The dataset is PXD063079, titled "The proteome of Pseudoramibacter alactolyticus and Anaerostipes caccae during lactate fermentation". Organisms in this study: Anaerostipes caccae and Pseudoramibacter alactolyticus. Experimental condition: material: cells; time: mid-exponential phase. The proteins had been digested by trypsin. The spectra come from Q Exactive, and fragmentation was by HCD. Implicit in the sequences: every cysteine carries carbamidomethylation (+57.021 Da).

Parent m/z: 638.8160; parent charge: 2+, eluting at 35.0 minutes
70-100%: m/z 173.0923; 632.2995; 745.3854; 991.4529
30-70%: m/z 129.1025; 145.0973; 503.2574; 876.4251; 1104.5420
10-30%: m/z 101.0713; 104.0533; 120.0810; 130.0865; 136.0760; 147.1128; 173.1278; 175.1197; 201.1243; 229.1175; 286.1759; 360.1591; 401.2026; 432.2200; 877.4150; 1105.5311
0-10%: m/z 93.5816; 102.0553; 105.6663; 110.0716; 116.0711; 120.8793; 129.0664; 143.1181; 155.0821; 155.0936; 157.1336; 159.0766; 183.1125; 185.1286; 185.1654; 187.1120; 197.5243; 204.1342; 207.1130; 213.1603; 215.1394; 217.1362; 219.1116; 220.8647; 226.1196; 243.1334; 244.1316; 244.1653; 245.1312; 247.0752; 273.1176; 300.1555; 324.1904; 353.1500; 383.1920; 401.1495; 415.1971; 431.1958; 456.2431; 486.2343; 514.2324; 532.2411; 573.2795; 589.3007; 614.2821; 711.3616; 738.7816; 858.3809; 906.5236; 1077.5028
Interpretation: TALDMIEAGAER (prob. 99%)
Theoretical neutral mass: 1275.6129 Da; Bond coverage: 8 of 11; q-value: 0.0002; Protein: Deoxyribose-phosphate aldolase (deoC, B0MAE3)
Annotation: 101.0713 -> int AG-CO, 102.0553 -> immonium E, 104.0533 -> immonium M, 129.0664 -> int AG, 145.0973 -> a2, 155.0821 -> b2-H2O, 157.1336 -> int AL-CO, 173.0923 -> b2, 175.1197 -> y1, 185.1286 -> int AL, 201.1243 -> int LD-CO, 215.1394 -> int IE-CO, 217.1362 -> int MI-CO, 229.1175 -> int LD, 243.1334 -> int IE, 245.1312 -> int MI, 247.0752 -> int DM, 286.1759 -> b3, 300.1555 -> int ALD, 360.1591 -> int LDM, 383.1920 -> b4-H2O, 401.2026 -> b4, 415.1971 -> y4-NH3, 431.1958 -> int ALDM, 432.2200 -> y4, 486.2343 -> y5-NH3, 503.2574 -> y5, 514.2324 -> b5-H2O, 532.2411 -> b5, 632.2995 -> y6, 745.3854 -> y7, 876.4251 -> y8, 991.4529 -> y9, 1104.5420 -> y10